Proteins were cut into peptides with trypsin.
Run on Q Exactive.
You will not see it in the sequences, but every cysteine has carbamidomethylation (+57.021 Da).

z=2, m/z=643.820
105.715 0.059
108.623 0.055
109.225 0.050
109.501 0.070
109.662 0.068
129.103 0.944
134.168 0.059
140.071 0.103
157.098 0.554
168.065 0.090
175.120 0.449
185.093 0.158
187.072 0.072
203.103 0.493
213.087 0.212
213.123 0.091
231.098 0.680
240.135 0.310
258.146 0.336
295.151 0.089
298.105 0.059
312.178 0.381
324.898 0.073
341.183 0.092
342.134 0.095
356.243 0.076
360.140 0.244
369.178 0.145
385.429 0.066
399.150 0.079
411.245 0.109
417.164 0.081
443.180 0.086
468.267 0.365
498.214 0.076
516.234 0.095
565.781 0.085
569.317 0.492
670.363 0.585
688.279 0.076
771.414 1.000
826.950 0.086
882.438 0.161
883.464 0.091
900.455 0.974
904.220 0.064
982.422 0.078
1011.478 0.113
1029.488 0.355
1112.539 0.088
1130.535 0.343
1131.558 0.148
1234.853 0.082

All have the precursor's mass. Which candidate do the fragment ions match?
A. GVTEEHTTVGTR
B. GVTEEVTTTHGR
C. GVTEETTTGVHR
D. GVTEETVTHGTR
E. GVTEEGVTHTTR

C

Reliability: almost certain, 99%
Explained peaks:
- 175.120: y1
- 312.178: y2
- 411.245: y3
- 468.267: y4
- 569.317: y5
- 670.363: y6
- 771.414: y7
- 900.455: y8
- 1029.488: y9
- 1130.535: y10
- 565.781: y10^2
- 157.098: b2
- 258.146: b3
- 516.234: b5
- 1112.539: b11
- 295.151: y2-NH3
- 882.438: y8-H2O
- 1011.478: y9-H2O
- 240.135: b3-H2O
- 369.178: b4-H2O
- 498.214: b5-H2O
- 129.103: a2
- 185.093: internal TT-H2O
- 203.103: internal TT
- 213.087: internal TE-H2O
- 231.098: internal TE
- 360.140: internal TEE